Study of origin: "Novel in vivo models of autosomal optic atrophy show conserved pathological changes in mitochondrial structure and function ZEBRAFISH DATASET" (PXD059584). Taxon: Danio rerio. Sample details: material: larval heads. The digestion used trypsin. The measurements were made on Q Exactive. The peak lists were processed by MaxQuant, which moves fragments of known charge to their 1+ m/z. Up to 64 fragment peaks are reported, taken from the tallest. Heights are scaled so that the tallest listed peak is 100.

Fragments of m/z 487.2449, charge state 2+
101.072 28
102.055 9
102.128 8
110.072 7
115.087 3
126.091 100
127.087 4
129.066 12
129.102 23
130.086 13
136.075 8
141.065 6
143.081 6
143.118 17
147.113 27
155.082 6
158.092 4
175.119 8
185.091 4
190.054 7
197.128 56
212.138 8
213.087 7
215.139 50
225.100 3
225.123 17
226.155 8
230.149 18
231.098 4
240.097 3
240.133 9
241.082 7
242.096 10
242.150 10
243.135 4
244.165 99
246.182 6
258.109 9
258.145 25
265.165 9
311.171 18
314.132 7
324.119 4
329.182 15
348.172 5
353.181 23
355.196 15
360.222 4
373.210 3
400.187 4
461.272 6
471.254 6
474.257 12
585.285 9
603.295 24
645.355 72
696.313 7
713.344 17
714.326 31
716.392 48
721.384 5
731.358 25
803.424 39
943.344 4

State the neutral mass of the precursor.
Take the m/z, subtract 1.00728, multiply what remains by 2, and you get 972.475 Da.

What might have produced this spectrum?
ELQETEPK (0.99)

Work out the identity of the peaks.
147.113 y1, 244.165 y2, 373.210 y3, 474.257 y4, 603.295 y5, 731.358 y6, 243.135 b2, 129.102 y1-H2O, 130.086 y1-NH3, 226.155 y2-H2O, 355.196 y3-H2O, 585.285 y5-H2O, 713.344 y6-H2O, 714.326 y6-NH3, 225.123 b2-H2O, 353.181 b3-H2O, 102.055 a1, 215.139 a2, 101.072 imm Q

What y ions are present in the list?
y1, y2, y3, y4, y5 and y6.

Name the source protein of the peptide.
Structural maintenance of chromosomes protein (smc3, Q803N2), residues 343 to 350.

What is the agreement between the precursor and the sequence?
m/z calculated: 487.2455. Resulting error: -1.2 ppm.

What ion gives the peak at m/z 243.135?
The m/z 243.135 peak is b2, meaning the first 2 residues (EL), charge 1+.